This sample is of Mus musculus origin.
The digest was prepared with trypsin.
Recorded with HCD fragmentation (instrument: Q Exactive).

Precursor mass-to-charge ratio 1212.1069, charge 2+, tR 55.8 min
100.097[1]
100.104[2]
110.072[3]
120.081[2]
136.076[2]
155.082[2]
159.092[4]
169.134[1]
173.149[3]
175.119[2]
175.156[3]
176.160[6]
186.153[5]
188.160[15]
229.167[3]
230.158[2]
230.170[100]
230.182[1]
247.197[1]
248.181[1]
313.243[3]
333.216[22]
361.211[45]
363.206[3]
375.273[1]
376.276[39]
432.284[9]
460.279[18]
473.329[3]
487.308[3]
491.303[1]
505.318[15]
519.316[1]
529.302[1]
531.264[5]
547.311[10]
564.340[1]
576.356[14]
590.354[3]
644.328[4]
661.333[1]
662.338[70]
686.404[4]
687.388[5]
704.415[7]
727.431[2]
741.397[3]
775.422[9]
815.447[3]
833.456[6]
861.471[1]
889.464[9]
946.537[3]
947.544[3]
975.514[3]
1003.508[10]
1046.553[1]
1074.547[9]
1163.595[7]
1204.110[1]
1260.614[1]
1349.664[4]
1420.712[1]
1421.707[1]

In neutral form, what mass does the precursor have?
2422.199 Da; that is (m/z − 1.00728) times 2.

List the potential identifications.
1. (+229.16)-MVSDINNAWGC(+57.02)LEQAEK(+229.16): 99%

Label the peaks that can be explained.
mz,ion
376.276,y1
505.318,y2
576.356,y3
704.415,y4
833.456,y5
946.537,y6
1163.595,y8
1349.664,y9
1420.712,y10
361.211,b1
460.279,b2
547.311,b3
662.338,b4
775.422,b5
889.464,b6
1003.508,b7
1074.547,b8
1260.614,b9
487.308,y2-H2O
686.404,y4-H2O
687.388,y4-NH3
815.447,y5-H2O
529.302,b3-H2O
644.328,b4-H2O
333.216,a1
432.284,a2
519.316,a3
861.471,a6
975.514,a7
1046.553,a8
159.092,imm W
230.170,tag ion
947.544,y6 13C
1421.707,y10 13C

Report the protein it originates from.
Alpha-actinin-1 (Actn1, Q7TPR4), residues 360 to 376.